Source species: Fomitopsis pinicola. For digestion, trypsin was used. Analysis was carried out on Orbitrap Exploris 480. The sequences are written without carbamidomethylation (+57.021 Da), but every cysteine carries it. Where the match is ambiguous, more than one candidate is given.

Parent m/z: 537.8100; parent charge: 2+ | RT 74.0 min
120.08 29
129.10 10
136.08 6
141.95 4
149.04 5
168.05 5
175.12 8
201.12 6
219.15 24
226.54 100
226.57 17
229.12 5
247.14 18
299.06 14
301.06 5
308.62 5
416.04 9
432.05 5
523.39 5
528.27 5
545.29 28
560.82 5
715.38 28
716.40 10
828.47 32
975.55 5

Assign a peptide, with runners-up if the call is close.
VFIGLPLCR (confident)

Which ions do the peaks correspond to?
175.12 y1 | 545.29 y4 | 715.38 y6 | 828.47 y7 | 975.55 y8 | 247.14 b2 | 528.27 y4-NH3 | 219.15 a2 | 120.08 Imm-F